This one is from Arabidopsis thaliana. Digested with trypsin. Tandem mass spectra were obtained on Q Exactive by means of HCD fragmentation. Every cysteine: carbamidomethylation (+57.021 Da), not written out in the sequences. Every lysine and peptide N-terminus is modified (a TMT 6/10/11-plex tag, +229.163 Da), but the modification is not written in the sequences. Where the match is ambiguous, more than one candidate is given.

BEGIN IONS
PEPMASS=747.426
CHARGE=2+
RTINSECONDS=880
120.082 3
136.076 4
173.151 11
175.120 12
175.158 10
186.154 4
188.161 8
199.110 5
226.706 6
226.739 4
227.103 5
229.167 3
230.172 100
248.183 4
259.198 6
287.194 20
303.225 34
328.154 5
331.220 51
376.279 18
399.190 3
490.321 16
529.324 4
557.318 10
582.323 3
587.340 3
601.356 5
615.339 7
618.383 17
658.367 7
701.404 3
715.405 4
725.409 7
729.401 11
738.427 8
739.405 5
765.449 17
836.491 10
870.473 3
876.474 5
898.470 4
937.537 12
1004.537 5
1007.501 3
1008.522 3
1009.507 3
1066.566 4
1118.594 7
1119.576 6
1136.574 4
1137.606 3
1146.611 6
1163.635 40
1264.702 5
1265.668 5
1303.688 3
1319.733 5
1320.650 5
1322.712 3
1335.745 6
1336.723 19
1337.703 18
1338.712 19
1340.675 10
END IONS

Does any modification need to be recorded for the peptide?
No modification to report.

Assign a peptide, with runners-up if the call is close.
TPETAFQNK
Conf.: 99%

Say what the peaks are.
m/z 120.082: imm. F
m/z 199.110: internal-PE-CO
m/z 227.103: internal-PE
m/z 230.172: intact tag
m/z 303.225: a1+
m/z 328.154: internal-PET
m/z 331.220: b1+
m/z 376.279: y1+
m/z 399.190: internal-PETA
m/z 490.321: y2+
m/z 529.324: a3+
m/z 557.318: b3+
m/z 582.323: y8++
m/z 601.356: y3-NH3+
m/z 618.383: y3+
m/z 658.367: b4+
m/z 701.404: a5+
m/z 729.401: b5+
m/z 738.427: prec-H2O++
m/z 765.449: y4+
m/z 836.491: y5+
m/z 876.474: b6+
m/z 937.537: y6+
m/z 1004.537: b7+
m/z 1066.566: y7+
m/z 1146.611: y8-NH3+
m/z 1163.635: y8+

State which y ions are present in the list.
y1, y2, y3, y4, y5, y6, y7 and y8.

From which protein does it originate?
DEAD-box ATP-dependent RNA helicase 50 (RH50, Q8GUG7), residues 614 to 622; the same sequence is also encoded elsewhere (other genes: 2).

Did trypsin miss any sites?
There are none.